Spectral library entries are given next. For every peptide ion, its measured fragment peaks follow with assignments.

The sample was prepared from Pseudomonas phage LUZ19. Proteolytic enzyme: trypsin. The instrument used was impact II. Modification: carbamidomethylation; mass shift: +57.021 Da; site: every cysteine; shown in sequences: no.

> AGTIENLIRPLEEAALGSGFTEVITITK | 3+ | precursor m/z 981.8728
[1252.676, 100%](y12) [968.550, 88%](b9) [403.175, 77%] [718.890, 65%](b13++)
[462.290, 61%](y4) [1108.624, 59%](y10) [754.406, 58%](b14++) [421.184, 55%]
[625.328, 55%] [303.177, 47%] [1331.094, 41%] [520.256, 39%]
[216.086, 39%] [1195.659, 38%](y11) [904.529, 37%](y8) [297.191, 34%]
[789.927, 34%](b15++) [1444.692, 33%] [433.181, 32%] [312.106, 31%]
[968.461, 31%] [611.303, 30%](int PLEEAA) [540.269, 30%] [492.259, 30%]
[682.339, 30%](b7-NH3) [1380.691, 30%] [696.369, 30%] [152.054, 29%]
[372.102, 29%] [232.080, 28%] [325.185, 26%](b4-H2O) [803.479, 26%](y7)
[469.226, 25%](int PLEE) [1365.764, 25%](y13) [575.376, 25%](y5) [1267.610, 25%]
[880.488, 25%] [1436.773, 24%](b13) [812.451, 24%](b8) [709.884, 24%](b13-H2O++)
[829.446, 24%] [514.259, 24%] [230.111, 24%](b3) [1236.666, 24%](y23++)
[342.196, 24%] [809.451, 23%] [159.088, 23%] [540.259, 23%]
[699.363, 22%](b7) [1216.570, 21%] [874.424, 21%] [1116.531, 21%]
[659.305, 21%] [1051.611, 21%](y9) [767.402, 21%] [340.181, 21%]
[738.424, 20%] [472.239, 20%](b5) [986.519, 20%] [780.922, 20%](b15-H2O++)
[1301.200, 20%](y24++) [788.921, 19%] [745.397, 19%](b14-H2O++) [674.438, 19%](y6)
Probability: 99%